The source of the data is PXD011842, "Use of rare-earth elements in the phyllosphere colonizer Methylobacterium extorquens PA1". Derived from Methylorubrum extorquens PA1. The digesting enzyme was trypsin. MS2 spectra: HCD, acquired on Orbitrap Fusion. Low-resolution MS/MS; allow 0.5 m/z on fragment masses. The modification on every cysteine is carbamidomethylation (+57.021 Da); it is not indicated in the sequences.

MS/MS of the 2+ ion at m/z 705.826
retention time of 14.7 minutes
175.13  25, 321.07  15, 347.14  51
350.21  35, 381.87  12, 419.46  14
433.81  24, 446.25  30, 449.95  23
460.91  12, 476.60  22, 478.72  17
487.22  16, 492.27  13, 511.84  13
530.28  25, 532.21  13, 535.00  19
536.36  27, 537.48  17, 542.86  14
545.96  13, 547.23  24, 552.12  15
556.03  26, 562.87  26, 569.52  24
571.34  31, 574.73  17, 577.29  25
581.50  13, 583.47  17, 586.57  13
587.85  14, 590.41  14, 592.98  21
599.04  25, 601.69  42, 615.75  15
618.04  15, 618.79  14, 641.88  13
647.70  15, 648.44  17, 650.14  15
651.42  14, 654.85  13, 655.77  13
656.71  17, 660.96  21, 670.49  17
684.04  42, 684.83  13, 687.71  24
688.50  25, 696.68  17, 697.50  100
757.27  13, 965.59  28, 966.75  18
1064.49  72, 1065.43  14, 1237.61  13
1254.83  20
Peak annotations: 175.13 [y1]; 347.14 [y3]; 446.25 [b3]; 583.47 [b10++]; 965.59 [y9]; 966.75 [y9 iso1]; 1064.49 [b9]; 1065.43 [b9 iso1]
Potential peptides:
#1 RCEPAYTADTAR 95%
Modified residues: only the fixed ones
Molecular formula: C57H91N19O21S
Monoisotopic mass: 1409.6358 Da
From protein: TatD family hydrolase (KEC54_23475, A0AAX3WCN9)
Location: 218-229
Organism: Methylorubrum extorquens